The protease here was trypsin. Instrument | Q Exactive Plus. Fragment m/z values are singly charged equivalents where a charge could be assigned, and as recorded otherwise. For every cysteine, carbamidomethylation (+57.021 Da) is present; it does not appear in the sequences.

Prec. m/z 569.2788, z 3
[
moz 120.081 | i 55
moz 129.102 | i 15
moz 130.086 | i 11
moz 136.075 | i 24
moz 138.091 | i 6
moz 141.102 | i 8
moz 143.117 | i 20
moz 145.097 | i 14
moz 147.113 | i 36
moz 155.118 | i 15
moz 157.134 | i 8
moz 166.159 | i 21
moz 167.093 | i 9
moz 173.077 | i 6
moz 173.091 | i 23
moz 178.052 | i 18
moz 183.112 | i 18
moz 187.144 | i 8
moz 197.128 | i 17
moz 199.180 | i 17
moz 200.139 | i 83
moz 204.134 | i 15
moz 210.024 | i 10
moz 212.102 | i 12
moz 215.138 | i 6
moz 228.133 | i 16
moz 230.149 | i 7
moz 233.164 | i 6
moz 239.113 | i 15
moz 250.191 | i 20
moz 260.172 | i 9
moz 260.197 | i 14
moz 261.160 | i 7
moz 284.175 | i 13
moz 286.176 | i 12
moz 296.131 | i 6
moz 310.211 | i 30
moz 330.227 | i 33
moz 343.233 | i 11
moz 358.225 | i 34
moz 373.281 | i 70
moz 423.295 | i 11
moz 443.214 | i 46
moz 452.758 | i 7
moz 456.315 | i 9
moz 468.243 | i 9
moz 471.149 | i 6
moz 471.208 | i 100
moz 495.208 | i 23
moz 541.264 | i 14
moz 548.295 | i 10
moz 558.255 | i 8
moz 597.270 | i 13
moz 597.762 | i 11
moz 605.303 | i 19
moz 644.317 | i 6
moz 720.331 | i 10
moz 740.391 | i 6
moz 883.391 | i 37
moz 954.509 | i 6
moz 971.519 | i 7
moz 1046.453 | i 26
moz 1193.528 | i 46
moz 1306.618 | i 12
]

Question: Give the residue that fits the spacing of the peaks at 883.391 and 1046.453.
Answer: Gap 163.062: tyrosine (Y), residue mass 163.063.

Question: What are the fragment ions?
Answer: [(147.113, "y1"), (468.243, "y4"), (605.303, "y5"), (720.331, "y6"), (883.391, "y7"), (1046.453, "y8"), (1193.528, "y9"), (597.270, "y9 2+"), (1306.618, "y10"), (228.133, "b2"), (129.102, "y1-H2O"), (130.086, "y1-NH3"), (200.139, "a2"), (286.176, "int(LTA)"), (120.081, "F immonium"), (136.075, "Y immonium")]

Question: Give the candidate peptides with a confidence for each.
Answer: NLTAIFYYDHSFSK
Probability: 0.99

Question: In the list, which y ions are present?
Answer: y1, y4, y5, y6, y7, y8, y9 and y10.